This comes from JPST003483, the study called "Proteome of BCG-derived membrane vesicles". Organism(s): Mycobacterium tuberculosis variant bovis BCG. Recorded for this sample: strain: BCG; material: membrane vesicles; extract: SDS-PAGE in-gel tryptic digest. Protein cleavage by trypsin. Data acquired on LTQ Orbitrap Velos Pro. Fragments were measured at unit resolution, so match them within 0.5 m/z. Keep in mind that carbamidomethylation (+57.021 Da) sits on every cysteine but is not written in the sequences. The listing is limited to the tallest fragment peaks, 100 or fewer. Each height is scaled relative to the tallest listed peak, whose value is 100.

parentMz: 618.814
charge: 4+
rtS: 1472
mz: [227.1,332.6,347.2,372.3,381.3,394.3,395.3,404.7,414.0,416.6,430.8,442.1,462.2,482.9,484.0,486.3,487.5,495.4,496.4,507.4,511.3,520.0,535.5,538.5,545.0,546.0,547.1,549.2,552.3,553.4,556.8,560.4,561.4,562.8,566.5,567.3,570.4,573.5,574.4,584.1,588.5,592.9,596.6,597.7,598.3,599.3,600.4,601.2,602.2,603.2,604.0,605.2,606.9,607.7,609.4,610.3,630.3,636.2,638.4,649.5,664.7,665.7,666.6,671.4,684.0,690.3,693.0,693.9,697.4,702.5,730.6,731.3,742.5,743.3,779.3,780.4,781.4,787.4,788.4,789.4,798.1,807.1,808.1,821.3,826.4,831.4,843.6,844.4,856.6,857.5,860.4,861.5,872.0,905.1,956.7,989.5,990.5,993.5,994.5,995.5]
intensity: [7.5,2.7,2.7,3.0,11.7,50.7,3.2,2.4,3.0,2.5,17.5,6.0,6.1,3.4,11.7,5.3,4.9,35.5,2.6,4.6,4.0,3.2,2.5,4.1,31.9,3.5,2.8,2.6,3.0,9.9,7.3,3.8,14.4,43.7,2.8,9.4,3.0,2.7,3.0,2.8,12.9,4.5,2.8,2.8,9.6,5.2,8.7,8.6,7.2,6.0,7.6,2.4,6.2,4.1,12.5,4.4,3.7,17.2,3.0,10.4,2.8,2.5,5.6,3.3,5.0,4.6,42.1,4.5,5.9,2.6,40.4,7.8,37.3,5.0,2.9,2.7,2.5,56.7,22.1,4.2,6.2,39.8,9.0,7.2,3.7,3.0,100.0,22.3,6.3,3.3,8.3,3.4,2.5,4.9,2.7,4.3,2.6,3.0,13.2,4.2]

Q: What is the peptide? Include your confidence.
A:
1. ASHALSPPVEVSRQPEPEVDTAR [99%]

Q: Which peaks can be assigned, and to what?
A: 843.6 = b16++, 787.4 = y7, 394.3 = y7++, 562.8 = b16+++, 693.0 = y12++, 730.6 = b14++, 807.1 = y14++, 742.5 = y13++, 495.4 = b10++ or y13+++, 545.0 = b11++, 788.4 = y7 isotope, 430.8 = b9++, 636.2 = y17+++, 561.4 = y5, 588.5 = b12++, 381.3 = b8++, 649.5 = y11++, 567.3 = b6, 860.4 = b9, 690.3 = y6, 989.5 = b10, 861.5 = b9 isotope, 347.2 = y3, 990.5 = b10 isotope